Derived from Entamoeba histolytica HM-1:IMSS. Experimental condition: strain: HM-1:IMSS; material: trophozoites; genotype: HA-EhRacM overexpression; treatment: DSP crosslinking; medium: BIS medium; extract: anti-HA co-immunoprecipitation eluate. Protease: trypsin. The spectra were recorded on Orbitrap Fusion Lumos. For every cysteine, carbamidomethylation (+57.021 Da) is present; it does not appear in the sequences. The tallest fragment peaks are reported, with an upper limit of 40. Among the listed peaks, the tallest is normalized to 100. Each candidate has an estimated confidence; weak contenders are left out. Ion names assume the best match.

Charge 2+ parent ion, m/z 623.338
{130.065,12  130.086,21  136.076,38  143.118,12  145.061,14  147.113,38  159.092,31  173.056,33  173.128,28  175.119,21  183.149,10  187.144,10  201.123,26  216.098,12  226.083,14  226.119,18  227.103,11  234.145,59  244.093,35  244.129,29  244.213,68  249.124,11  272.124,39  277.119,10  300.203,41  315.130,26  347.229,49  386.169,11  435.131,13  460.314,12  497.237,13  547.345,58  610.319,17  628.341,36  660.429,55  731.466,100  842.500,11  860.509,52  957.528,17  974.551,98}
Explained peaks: y1-NH3 at 130.09; a2 at 145.06; y1 at 147.11; b2 at 173.06; internal LS-CO at 173.13; internal LS at 201.12; internal NE-CO at 216.10; internal NE-H2O at 226.08; y2 at 234.15; internal NE at 244.09; a3 at 244.13; b3 at 272.12; internal NEA at 315.13; y3 at 347.23; b4 at 386.17; y4 at 460.31; y5 at 547.35; y6 at 660.43; y7 at 731.47; y8-H2O at 842.50; y8 at 860.51; y9-NH3 at 957.53; y9 at 974.55
Sequences that fit: {"DGVNEALSIISK": 0.99}
Mods: none